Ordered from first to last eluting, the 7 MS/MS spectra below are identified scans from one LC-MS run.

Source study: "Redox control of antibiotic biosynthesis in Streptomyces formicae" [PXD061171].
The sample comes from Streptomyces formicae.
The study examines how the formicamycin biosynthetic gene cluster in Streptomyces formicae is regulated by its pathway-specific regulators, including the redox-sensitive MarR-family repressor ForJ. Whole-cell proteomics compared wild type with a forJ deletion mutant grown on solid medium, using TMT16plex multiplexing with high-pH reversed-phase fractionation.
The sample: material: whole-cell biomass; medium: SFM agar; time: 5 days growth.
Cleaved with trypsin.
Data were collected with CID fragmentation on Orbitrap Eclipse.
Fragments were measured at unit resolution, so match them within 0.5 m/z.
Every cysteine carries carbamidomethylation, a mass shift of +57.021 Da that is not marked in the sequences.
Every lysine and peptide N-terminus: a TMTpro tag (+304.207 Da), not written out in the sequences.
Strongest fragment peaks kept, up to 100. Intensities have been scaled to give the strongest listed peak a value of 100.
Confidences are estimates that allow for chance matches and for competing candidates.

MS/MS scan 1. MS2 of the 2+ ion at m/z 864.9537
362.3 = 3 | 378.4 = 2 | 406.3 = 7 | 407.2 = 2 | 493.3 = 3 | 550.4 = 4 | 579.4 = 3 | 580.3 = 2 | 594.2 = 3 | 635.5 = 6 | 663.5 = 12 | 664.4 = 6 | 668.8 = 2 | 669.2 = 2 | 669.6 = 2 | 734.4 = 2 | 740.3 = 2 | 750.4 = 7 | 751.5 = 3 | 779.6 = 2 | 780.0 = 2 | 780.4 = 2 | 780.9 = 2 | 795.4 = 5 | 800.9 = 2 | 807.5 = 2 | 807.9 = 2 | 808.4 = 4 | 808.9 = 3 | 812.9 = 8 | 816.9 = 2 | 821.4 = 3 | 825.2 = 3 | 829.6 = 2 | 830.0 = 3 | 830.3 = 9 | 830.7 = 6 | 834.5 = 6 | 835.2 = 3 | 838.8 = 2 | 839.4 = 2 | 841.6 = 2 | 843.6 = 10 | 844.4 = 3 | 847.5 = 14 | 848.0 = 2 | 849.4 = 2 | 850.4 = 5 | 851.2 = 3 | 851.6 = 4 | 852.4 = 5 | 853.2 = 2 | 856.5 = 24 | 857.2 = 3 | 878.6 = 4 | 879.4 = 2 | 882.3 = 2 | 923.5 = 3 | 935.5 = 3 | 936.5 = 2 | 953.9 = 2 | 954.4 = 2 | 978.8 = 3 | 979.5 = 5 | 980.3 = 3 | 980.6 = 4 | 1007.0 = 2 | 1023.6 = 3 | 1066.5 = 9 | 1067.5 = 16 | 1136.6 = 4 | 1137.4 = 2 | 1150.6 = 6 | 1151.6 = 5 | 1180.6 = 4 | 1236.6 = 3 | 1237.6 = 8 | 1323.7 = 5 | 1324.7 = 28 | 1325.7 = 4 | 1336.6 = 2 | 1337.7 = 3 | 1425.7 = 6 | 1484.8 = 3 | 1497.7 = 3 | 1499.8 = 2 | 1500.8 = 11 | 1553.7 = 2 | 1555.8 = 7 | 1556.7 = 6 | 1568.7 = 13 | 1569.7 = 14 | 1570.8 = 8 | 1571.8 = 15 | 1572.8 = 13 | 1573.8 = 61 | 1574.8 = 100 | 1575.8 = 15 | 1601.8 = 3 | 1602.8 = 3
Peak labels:
579.4,y4
979.5,y9
1066.5,y10 +S
1236.6,y12 +GL
1323.7,y13 +S
406.3,b1 +T
493.3,b2 +S
550.4,b3 +G
663.5,b4 +L
750.4,b5 +S
807.5,b6 +G
878.6,b7 +A
935.5,b8 +G
1150.6,b10 +SQ
1336.6,b11 +W
834.5,y7-NH3
635.5,a4
407.2,b1 M+1
664.4,b4 M+1
751.5,b5 M+1
879.4,b7 M+1
936.5,b8 M+1
Assignment: TSGLSGAGSQWFAR
Conf.: fairly confident, 90%
Calculated monoisotopic mass: 1727.8916 Da
Intensity explained: 15%
Stretches of unproven order: S9-Q10, F12-R14

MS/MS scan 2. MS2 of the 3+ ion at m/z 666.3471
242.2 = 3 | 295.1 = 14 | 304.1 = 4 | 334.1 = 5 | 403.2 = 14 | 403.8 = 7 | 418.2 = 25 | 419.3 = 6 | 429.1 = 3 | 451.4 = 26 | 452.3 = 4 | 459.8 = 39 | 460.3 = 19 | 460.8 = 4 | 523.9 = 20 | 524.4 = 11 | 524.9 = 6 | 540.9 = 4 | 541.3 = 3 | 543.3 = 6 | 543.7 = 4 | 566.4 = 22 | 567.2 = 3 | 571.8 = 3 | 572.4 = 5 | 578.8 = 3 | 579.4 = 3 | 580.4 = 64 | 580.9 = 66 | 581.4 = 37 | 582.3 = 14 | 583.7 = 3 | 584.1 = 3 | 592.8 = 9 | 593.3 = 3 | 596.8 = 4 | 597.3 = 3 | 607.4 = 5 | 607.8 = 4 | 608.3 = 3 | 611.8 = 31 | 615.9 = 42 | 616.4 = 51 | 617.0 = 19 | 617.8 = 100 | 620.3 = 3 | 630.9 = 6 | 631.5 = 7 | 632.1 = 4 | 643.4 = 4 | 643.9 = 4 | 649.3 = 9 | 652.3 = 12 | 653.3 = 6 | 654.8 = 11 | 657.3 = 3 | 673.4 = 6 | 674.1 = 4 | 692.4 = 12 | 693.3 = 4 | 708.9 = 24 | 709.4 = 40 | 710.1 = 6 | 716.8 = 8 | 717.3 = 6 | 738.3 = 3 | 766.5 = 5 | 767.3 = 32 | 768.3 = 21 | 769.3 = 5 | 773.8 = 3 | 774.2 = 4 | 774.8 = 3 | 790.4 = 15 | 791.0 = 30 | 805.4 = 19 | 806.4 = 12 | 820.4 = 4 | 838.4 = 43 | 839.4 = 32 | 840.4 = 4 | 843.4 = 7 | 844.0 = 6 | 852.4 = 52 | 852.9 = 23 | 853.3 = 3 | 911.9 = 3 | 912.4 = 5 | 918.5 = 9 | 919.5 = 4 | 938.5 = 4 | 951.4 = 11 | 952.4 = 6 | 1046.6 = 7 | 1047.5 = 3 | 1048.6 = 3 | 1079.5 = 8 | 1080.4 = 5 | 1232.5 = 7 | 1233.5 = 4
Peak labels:
304.1,y2 +ER
418.2,y3 +N
652.3,y5 +AY
767.3,y6 +D
838.4,y7 +A
951.4,y8 +L
1079.5,y9 +Q
596.8,y10^2 +L
692.4,b5
805.4,b6 +L
403.2,b6^2
918.5,b7 +L
459.8,b7^2
1046.6,b8 +Q
523.9,b8^2
580.4,b9^2 +L
615.9,b10^2 +A
673.4,b11^2 +D
708.9,b12^2 +A
790.4,b13^2 +Y
820.4,y7-H2O
419.3,y3 M+1
693.3,b5 M+1
806.4,b6 M+1
919.5,b7 M+1
952.4,y8 M+1
1047.5,b8 M+1
1080.4,y9 M+1
Assignment: GDGSALLQLADAYNER
Conf.: fairly confident, 90%
Calculated monoisotopic mass: 1996.0186 Da
Intensity explained: 35%
Stretches of unproven order: G1-A5, E15-R16

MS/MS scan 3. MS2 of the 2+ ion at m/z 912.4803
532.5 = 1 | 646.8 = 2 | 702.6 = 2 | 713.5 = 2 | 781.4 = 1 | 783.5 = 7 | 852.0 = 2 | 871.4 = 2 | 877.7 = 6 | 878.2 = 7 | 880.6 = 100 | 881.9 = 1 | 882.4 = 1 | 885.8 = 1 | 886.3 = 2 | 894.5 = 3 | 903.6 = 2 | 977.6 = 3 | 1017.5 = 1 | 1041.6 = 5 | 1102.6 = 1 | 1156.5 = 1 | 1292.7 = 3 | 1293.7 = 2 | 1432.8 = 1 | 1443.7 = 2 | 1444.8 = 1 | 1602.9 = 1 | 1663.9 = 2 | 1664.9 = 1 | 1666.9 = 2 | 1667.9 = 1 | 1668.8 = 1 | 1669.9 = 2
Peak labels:
1041.6,y9
783.5,b4
Assignment: SYLDYAM[Oxidation]SVIVSR
Conf.: fairly confident, 90%
Calculated monoisotopic mass: 1822.9460 Da
Intensity explained: 7%
Stretches of unproven order: S1-D4, Y5-R13

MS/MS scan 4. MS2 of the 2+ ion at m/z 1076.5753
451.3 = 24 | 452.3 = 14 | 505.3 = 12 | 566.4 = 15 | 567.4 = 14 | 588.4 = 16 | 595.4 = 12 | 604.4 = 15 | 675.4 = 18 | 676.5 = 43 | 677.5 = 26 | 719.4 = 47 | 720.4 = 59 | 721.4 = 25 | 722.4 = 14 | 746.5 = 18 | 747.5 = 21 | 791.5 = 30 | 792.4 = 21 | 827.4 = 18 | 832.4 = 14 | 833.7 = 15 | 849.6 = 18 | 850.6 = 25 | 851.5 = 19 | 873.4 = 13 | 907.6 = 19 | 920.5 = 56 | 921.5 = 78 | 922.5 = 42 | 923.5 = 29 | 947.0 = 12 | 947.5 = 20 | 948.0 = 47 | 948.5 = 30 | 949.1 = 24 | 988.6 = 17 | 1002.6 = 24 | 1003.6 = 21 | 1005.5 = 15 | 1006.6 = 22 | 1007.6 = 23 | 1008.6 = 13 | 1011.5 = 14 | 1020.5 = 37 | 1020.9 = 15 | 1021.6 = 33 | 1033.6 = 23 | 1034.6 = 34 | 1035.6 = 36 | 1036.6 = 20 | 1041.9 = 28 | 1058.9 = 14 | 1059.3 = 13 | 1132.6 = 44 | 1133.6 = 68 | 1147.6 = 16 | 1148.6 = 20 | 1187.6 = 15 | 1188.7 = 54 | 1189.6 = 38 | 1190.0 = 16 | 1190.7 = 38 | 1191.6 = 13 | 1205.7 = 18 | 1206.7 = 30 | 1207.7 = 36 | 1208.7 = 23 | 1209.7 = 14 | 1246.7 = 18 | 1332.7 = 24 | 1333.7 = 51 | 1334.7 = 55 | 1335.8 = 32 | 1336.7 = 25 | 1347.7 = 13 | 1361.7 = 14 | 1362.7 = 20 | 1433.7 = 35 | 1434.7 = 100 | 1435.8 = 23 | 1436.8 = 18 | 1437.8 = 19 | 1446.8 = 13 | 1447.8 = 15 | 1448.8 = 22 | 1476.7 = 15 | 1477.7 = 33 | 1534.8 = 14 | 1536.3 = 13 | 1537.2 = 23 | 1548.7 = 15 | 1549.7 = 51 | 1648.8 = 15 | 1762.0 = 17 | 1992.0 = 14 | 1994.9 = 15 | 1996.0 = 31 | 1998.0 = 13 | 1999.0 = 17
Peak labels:
676.5,y6
791.5,y7 +D
1035.6,y9 +ED
1132.6,y10 +P
1332.7,y12 +SL
1433.7,y13 +T
1548.7,y14 +D
505.3,b2 +SL
604.4,b3 +V
719.4,b4 +D
907.6,b6 +TS
1020.5,b7 +L
1246.7,b9 +PE
1361.7,b10 +D
1476.7,b11 +D
1002.6,b7-H2O
1036.6,y9 M+1
Assignment: SLVDTSLPEDDLFAGIR
Conf.: fairly confident, 90%
Calculated monoisotopic mass: 2151.1384 Da
Intensity explained: 18%
Stretches of unproven order: S1-L2, L12-R17

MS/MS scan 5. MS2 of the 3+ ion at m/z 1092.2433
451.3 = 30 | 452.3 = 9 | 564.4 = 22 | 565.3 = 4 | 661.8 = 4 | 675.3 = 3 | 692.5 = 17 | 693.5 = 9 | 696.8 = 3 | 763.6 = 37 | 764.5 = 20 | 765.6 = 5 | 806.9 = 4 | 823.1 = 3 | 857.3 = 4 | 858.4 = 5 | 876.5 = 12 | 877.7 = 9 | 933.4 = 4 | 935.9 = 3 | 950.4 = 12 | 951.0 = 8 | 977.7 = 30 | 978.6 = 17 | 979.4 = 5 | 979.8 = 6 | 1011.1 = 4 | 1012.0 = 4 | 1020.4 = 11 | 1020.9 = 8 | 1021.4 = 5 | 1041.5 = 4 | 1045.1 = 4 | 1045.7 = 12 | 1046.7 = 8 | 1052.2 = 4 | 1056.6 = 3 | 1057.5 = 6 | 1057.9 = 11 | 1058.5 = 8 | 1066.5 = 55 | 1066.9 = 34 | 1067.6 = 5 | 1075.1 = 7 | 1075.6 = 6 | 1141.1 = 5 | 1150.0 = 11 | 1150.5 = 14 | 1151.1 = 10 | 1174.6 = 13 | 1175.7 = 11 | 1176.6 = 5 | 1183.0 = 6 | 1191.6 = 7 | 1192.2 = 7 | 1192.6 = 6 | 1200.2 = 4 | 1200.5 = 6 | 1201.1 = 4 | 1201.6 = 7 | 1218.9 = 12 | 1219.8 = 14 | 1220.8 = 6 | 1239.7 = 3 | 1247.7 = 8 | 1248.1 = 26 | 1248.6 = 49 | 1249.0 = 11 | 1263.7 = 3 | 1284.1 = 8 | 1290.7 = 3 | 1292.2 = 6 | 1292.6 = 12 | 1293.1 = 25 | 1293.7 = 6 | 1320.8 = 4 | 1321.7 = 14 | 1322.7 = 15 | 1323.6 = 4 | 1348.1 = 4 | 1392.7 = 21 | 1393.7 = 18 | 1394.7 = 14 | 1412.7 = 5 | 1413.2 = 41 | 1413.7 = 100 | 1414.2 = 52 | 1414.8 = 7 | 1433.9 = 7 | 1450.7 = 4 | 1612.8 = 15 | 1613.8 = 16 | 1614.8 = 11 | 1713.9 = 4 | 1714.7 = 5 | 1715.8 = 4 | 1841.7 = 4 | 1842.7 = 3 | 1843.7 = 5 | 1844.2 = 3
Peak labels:
451.3,y1 +K
564.4,y2 +L
692.5,y3 +Q
763.6,y4 +A
876.5,y5 +L
977.7,y6 +T
1218.9,y9 +GAI
1433.9,y12 +GSA
1174.6,b7
1321.7,b8 +F
1392.7,b9 +A
1612.8,b11 +GY
1713.9,b12 +T
1841.7,b13 +Q
950.4,b14^2 +G
1057.9,b17^2 +SAG
1150.0,b19^2 +AI
1200.2,b20^2 +T
1292.2,b22^2 +LA
1412.7,b24^2 +QL
1247.7,b21-H2O^2
452.3,y1 M+1
565.3,y2 M+1
693.5,y3 M+1
764.5,y4 M+1
978.6,y6 M+1
1175.7,b7 M+1
1393.7,b9 M+1
1613.8,b11 M+1
1714.7,b12 M+1
1842.7,b13 M+1
Assignment: YGYDEIEFAGYTQGSAGAITLAQLK
Conf.: confident, 99%
Calculated monoisotopic mass: 3273.7055 Da
Intensity explained: 35%
Stretches of unproven order: Y1-E7, G10-Y11, S15-A16, A18-I19

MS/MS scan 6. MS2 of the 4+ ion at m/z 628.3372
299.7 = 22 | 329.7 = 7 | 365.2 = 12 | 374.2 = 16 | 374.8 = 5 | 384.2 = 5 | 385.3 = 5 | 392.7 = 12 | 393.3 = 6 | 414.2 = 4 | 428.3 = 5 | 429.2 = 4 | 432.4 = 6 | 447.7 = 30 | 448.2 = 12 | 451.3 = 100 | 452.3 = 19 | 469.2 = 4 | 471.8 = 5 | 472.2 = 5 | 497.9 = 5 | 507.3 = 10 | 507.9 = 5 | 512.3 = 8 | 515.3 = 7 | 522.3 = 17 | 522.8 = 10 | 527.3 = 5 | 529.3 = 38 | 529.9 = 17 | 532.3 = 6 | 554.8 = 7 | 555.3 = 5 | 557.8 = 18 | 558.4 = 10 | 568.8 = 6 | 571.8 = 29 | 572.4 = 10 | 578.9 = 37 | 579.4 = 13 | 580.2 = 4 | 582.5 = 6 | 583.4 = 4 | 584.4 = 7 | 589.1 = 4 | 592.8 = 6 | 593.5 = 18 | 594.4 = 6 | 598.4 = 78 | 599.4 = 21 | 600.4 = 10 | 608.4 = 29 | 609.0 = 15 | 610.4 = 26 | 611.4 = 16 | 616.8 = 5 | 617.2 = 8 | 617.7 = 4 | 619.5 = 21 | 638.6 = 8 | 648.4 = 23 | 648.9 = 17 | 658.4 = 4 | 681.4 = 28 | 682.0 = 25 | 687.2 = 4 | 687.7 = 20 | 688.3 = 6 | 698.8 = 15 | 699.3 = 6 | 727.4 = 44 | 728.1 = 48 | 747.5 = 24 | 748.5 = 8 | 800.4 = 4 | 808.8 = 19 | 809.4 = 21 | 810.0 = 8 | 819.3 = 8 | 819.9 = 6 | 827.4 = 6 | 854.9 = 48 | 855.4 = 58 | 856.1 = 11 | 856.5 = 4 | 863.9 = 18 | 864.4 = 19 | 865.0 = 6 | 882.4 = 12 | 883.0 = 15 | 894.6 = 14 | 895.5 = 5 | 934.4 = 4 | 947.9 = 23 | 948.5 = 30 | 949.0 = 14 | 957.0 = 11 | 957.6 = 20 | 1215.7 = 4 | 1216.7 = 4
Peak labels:
451.3,y1 +K
598.4,y2 +F
299.7,y2^2
855.4,y4 +AW
698.8,y9^2
727.4,y10^2 +G
809.4,y11^2 +Y
882.4,y12^2 +F
747.5,b5
894.6,b6 +F
529.3,b7^2 +Y
557.8,b8^2 +G
1215.7,b9 +T
608.4,b9^2
863.9,b14^2
957.0,b15^2 +W
572.4,b3-NH3
658.4,b4-H2O
854.9,b14-H2O^2
452.3,y1 M+1
599.4,y2 M+1
748.5,b5 M+1
895.5,b6 M+1
Assignment: AVNSAFYGTPDLDAWFK
Conf.: confident, 99%
Calculated monoisotopic mass: 2509.3139 Da
Intensity explained: 41%
Stretches of unproven order: A1-A5, P10-D13

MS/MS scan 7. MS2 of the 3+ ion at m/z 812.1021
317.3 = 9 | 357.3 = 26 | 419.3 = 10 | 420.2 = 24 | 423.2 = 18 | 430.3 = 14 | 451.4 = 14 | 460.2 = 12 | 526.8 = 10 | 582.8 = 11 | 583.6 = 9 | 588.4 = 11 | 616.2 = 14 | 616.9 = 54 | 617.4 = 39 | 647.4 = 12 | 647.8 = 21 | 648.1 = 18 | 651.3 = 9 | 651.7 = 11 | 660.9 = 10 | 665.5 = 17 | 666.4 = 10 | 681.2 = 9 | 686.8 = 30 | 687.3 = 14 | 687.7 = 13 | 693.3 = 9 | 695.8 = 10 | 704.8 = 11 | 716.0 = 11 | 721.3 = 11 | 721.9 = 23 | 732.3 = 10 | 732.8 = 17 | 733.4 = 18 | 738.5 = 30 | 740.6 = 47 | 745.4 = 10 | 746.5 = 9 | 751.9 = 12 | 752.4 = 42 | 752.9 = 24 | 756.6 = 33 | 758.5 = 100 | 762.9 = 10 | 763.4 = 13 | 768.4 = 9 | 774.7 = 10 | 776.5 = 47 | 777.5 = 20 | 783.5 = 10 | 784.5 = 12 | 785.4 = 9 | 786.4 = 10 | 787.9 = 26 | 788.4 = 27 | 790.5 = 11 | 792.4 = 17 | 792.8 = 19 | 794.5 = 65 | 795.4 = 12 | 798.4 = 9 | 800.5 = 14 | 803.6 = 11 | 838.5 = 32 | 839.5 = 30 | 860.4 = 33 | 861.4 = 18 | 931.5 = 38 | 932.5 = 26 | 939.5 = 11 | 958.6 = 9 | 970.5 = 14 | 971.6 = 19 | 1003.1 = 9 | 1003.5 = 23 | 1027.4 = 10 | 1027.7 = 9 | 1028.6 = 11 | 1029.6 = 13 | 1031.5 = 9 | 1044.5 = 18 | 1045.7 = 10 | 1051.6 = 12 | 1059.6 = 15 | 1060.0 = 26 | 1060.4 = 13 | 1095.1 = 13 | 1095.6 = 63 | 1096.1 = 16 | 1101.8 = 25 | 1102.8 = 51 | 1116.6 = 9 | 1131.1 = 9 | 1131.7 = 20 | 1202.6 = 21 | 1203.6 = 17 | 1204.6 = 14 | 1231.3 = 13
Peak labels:
317.3,y3 +AAR
430.3,y4 +L
745.4,y6 +WE
860.4,y7 +D
931.5,y8 +A
1044.5,y9 +I
1202.6,y11 +SA
616.9,b10^2
752.4,b13^2 +SAI
787.9,b14^2 +A
1003.1,b17^2 +DWE
1059.6,b18^2 +L
1095.1,b19^2 +A
861.4,y7 M+1
932.5,y8 M+1
1045.7,y9 M+1
1203.6,y11 M+1
Assignment: SGIGDALSNISAIADWELAAR
Conf.: fairly confident, 90%
Calculated monoisotopic mass: 2433.2824 Da
Intensity explained: 19%
Stretches of unproven order: S1-I10, S11-A12, W16-E17, A20-R21